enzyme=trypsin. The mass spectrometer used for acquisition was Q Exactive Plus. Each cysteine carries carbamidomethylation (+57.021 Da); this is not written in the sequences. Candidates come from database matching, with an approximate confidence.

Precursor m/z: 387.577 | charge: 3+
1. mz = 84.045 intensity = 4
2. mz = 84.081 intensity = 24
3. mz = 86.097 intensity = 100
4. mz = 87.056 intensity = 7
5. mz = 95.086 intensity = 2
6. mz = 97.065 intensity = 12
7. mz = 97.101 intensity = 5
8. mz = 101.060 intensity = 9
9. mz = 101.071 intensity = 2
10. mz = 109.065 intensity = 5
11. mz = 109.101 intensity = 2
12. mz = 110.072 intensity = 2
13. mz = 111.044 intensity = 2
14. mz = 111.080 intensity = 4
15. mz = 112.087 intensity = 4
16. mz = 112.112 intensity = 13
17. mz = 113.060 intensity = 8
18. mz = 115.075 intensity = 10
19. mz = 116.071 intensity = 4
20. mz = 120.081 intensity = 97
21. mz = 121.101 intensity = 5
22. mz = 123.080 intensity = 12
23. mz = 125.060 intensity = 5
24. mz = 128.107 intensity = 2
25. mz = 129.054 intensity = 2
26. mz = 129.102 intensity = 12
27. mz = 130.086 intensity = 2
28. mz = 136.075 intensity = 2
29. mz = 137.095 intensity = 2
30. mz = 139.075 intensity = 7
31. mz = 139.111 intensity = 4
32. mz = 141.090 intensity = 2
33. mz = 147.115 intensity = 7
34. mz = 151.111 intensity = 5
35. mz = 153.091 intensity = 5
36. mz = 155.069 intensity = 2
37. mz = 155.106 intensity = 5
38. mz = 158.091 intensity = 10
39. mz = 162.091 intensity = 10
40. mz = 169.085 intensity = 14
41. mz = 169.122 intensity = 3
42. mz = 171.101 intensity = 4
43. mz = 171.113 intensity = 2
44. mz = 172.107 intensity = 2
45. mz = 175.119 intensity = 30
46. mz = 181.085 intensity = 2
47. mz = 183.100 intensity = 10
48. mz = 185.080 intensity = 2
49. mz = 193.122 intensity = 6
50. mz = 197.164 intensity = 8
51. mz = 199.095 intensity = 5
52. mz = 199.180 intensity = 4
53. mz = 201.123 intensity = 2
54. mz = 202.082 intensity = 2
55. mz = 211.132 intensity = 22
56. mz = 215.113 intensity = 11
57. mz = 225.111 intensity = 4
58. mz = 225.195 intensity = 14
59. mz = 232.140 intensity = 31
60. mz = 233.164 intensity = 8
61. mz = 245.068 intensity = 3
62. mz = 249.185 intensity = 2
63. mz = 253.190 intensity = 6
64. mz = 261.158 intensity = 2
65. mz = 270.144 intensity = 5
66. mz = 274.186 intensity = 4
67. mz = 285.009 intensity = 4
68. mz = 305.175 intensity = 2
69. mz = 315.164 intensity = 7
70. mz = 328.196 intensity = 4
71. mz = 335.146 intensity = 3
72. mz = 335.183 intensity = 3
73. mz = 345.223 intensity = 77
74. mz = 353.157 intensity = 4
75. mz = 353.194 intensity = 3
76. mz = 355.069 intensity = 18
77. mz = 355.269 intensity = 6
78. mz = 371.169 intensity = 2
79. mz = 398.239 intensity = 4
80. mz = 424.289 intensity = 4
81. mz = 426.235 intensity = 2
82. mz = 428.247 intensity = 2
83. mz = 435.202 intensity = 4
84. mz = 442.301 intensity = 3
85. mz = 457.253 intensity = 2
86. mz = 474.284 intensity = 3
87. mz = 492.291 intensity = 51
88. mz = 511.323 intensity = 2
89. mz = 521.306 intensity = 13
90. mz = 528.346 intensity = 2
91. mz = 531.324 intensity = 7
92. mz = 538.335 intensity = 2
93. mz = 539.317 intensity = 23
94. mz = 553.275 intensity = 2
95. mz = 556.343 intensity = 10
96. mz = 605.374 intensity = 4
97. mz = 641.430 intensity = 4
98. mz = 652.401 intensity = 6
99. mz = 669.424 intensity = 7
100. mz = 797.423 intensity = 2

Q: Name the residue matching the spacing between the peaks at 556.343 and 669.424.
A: Delta = 113.081; match: leucine or isoleucine (L/I) (residue mass 113.084).

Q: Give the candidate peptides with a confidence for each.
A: KIISNLFLGR, 99%

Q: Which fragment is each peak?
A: y1 = 175.119, y2 = 232.140, y3 = 345.223, y4 = 492.291, y5 = 605.374, b3 = 355.269, b4 = 442.301, b5 = 556.343, b6 = 669.424, y1-17 = 158.091, y2-17 = 215.113, y3-17 = 328.196, y4-18 = 474.284, b4-18 = 424.289, b5-18 = 538.335, b5-17 = 539.317, b6-17 = 652.401, a5 = 528.346, a6 = 641.430, internal LG = 171.113, internal IS = 201.123, internal SN = 202.082, internal LF-28 = 233.164, internal LF = 261.158, internal ISN = 315.164, internal IISN = 428.247, immonium K-17 = 84.081, immonium L/I = 86.097, immonium N = 87.056, immonium R-17 = 112.087, immonium F = 120.081